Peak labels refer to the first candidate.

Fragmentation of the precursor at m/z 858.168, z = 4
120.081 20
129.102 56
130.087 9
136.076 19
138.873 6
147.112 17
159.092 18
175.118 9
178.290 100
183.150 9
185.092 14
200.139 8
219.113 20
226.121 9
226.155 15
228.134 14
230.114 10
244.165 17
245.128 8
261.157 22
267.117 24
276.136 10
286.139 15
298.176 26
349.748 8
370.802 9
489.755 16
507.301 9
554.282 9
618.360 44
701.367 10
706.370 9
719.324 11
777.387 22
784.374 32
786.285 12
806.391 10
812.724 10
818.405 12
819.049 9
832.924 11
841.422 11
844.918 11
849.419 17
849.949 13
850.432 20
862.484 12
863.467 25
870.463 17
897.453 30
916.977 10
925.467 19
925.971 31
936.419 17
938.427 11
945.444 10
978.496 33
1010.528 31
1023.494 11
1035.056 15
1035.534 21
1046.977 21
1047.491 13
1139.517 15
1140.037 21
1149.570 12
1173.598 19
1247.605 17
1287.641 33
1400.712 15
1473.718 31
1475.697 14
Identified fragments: 147.112 = y(1) +K, 261.157 = y(2) +N, 618.360 = y(5) +PFI, 862.484 = y(7) +LM, 777.387 = y(13) 2+, 507.301 = b(4), 863.467 = b(7) +LEN, 978.496 = b(8) +D, 489.755 = b(8) 2+, 129.102 = y(1)-H2O, 130.087 = y(1)-NH3, 120.081 = imm. F, 136.076 = imm. Y
ID: IKQHLENDPGSNEDADIPKGYMDLMPFINK
Posterior probability: 90%
Other contenders: n/a
Theoretical neutral mass: 3428.6381 Da
Intensity explained: 23%

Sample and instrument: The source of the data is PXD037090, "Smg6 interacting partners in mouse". Sample from Mus musculus. Conditions of this sample: material: chromatoid body from testis; genotype: Smg6 germ-cell conditional knockout (Ngn3-Cre); extract: DDX4 immunoprecipitation (chromatoid body isolation). The digestion used trypsin. Setup: LTQ Orbitrap Elite, HCD.